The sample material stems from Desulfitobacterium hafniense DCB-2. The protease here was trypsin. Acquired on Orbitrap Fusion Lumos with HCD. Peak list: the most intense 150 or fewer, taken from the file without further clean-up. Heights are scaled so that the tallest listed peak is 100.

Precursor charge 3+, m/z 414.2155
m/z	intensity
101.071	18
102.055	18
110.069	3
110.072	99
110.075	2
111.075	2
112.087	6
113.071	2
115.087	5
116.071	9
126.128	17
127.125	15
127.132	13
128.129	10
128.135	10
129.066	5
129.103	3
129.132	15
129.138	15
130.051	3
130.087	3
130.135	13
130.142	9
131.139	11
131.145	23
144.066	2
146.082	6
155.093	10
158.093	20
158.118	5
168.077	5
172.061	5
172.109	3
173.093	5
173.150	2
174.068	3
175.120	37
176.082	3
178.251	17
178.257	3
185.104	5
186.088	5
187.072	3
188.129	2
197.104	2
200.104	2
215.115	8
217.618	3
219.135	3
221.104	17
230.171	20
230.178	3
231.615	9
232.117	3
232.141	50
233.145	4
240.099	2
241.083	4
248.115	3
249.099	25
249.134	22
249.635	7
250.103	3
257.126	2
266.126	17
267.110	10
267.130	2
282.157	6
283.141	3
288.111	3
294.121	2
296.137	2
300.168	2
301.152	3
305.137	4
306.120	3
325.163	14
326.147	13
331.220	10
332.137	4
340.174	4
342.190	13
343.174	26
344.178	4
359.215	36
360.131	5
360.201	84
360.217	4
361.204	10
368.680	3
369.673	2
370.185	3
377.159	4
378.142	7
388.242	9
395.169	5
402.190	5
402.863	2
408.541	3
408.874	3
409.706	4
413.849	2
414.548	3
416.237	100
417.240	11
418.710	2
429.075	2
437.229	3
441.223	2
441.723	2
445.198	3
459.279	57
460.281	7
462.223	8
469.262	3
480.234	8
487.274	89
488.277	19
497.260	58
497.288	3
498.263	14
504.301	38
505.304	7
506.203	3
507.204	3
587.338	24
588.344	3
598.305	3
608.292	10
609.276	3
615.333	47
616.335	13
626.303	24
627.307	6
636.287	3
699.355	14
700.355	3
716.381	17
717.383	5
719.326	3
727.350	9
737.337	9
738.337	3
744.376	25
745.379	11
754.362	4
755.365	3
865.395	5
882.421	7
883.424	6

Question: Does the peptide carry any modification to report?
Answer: Yes, list a TMT 6/10/11-plex tag on the N-terminus.

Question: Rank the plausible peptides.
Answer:
#1 [TMT6plex]-EGAQEHQGR, firm

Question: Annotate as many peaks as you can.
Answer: imm Q (101.071), imm E (102.055), imm H (110.072), imm H M+1 (111.075), imm R-NH3 (112.087), reporter (126.128), reporter (127.125), reporter (127.132), reporter (128.129), reporter (128.135), int. GA (129.066), reporter (129.132), reporter (129.138), reporter (130.135), reporter (130.142), reporter (131.139), reporter (131.145), y(1)-NH3 (158.093), int. AQ-CO (172.109), y(1) (175.120), int. QG (186.088), int. AQ (200.104), y(2)-NH3 (215.115), tag ion (230.171), y(2) (232.141), y(2) M+1 (233.145), int. EH-H2O (249.099), y(4)(2+) (249.134), y(4)(2+) M+1 (249.635), int. EH-H2O M+1 (250.103), int. GAQ (257.126), int. HQ (266.126), int. EH (267.110), int. HQ M+1 (267.130), a(1) (331.220), y(3)-H2O (342.190), y(3)-NH3 (343.174), y(3)-NH3 M+1 (344.178), b(1) (359.215), y(3) (360.201), b(1) M+1 (360.217), y(3) M+1 (361.204), y(6)-H2O(2+) (368.680), int. QEH-H2O (377.159), a(2) (388.242), int. QEH (395.169), parent-NH3(3+) (408.541), parent-NH3(3+) M+1 (408.874), b(2) (416.237), b(2) M+1 (417.240), b(6)(2+) (441.223), b(6)(2+) M+1 (441.723), a(3) (459.279), a(3) M+1 (460.281), b(3)-H2O (469.262), y(4)-NH3 (480.234), b(3) (487.274), b(3) M+1 (488.277), y(4) (497.260), y(4) M+1 (498.263), a(4) (587.338), a(4) M+1 (588.344), b(4)-NH3 (598.305), y(5)-H2O (608.292), y(5)-NH3 (609.276), b(4) (615.333), b(4) M+1 (616.335), y(5) (626.303), y(5) M+1 (627.307), a(5) (716.381), a(5) M+1 (717.383), b(5)-NH3 (727.350), y(6)-NH3 (737.337), y(6)-NH3 M+1 (738.337), b(5) (744.376), b(5) M+1 (745.379), y(6) (754.362), y(6) M+1 (755.365), y(8)-NH3 (865.395), y(8) (882.421), y(8) M+1 (883.424)

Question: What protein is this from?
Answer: Flagellar hook-length control protein (Dhaf_4126, B8FTP3), residues 491 to 499.

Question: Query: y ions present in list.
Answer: y1, y2, y3, y4, y5, y6 and y8.

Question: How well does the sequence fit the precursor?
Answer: The computed m/z is 414.2126; the error is therefore +7.1 ppm.